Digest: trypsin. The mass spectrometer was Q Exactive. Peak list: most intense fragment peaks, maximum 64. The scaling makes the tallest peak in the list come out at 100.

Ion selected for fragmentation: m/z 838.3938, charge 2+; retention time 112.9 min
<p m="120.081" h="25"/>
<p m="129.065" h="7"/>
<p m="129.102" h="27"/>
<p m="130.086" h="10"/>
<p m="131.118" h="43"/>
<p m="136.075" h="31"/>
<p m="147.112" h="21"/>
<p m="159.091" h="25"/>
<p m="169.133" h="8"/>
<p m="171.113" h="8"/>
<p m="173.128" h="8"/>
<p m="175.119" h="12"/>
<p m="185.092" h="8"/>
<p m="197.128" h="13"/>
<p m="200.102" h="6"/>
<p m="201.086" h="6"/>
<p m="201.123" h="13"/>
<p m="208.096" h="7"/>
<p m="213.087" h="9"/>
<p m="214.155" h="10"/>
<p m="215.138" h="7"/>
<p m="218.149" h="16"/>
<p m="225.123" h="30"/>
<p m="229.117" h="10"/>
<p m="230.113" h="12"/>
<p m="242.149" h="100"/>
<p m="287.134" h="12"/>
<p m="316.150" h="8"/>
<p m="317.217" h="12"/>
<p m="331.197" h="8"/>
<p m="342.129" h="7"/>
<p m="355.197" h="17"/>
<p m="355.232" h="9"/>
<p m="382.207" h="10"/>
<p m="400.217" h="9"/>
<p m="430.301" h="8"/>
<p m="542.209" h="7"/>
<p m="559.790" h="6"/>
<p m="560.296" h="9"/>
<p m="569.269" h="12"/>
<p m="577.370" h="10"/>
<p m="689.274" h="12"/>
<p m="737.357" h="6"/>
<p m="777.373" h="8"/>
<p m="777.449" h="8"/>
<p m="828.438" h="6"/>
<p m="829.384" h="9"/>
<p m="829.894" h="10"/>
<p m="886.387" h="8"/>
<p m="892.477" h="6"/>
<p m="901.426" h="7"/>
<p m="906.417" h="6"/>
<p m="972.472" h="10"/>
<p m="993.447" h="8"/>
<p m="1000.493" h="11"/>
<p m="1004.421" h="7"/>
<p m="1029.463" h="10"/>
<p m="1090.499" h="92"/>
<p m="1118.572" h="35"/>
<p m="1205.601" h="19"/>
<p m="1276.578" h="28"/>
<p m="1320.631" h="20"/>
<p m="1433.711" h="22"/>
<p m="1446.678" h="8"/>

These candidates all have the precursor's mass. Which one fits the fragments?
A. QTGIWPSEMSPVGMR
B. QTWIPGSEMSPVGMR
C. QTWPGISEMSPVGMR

Result: A, QTGIWPSEMSPVGMR.

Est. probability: 90%
Marked peaks: 159.091 Imm-W, 175.119 y1, 213.087 b2-NH3, 230.113 b2, 287.134 b3, 382.207 b4-H2O, 400.217 b4, 569.269 b5-NH3, 777.373 y7, 906.417 y8, 993.447 y9, 1090.499 y10, 1276.578 y11, 1446.678 y13